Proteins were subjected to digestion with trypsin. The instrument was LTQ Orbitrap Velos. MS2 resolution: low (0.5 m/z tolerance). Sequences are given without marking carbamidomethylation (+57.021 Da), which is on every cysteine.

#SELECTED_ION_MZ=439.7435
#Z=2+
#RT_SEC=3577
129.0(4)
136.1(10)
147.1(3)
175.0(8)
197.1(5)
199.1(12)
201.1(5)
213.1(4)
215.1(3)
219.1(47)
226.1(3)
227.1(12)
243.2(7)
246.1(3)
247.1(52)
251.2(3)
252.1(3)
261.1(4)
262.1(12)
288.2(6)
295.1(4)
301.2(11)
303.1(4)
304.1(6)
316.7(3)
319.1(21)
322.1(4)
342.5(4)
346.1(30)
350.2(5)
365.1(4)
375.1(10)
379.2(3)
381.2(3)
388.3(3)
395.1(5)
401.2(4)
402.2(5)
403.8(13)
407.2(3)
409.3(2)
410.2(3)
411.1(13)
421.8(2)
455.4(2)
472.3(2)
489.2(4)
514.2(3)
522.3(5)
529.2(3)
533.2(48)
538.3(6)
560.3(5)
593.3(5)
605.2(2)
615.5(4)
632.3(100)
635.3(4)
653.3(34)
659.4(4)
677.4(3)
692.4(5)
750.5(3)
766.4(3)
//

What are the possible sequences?
#1 VFVVDGSR (prob. 99%)

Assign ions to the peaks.
175.0 = y1 | 262.1 = y2 | 319.1 = y3 | 533.2 = y5 | 632.3 = y6 | 247.1 = b2 | 346.1 = b3 | 560.3 = b5 | 219.1 = a2